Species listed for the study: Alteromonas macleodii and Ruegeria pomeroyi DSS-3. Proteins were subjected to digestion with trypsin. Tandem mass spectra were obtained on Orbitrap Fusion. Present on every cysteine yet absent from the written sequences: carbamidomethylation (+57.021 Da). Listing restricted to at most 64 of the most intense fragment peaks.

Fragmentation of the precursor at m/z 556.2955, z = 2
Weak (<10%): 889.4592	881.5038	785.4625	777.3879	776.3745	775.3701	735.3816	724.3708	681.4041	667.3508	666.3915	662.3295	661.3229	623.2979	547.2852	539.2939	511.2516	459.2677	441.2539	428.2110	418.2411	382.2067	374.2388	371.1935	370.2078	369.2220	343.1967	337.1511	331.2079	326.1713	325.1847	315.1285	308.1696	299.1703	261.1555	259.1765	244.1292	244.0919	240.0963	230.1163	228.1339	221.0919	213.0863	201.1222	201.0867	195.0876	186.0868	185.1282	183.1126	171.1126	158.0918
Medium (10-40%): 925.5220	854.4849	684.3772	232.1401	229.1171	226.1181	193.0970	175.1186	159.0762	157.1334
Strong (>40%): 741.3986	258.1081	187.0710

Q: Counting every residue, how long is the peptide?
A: Residue count: 11.

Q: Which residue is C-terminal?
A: It is arginine (R).

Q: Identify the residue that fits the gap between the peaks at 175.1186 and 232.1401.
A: The observed gap, 57.0215, agrees with the residue mass of glycine (G), 57.0215.

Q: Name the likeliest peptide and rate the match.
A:
#1 GEALGQPQVGR (prob. 0.99)

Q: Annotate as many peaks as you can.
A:
157.1334,int(AL-CO)
158.0918,y(1)-NH3
159.0762,a(2)
171.1126,int(LG)
175.1186,y(1)
185.1282,int(AL)
186.0868,int(GQ)
187.0710,b(2)
201.0867,int(EA)
226.1181,int(QP)
228.1339,int(QV)
230.1163,a(3)
232.1401,y(2)
240.0963,b(3)-H2O
258.1081,b(3)
299.1703,int(LGQ)
325.1847,int(PQV)
331.2079,y(3)
343.1967,a(4)
370.2078,int(ALGQ)
371.1935,b(4)
382.2067,int(PQVG)
428.2110,b(5)
441.2539,y(4)-H2O
459.2677,y(4)
539.2939,y(5)-NH3
547.2852,precursor-H2O++
667.3508,y(6)-NH3
684.3772,y(6)
724.3708,y(7)-NH3
741.3986,y(7)
854.4849,y(8)
925.5220,y(9)

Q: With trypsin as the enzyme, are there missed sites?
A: It has none.

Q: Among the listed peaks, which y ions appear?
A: y1, y2, y3, y4, y6, y7, y8 and y9.

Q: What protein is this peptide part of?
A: Benzoate-coenzyme A ligase, putative (SPO2069, Q5LRQ6, Ruegeria pomeroyi), residues 324 to 334.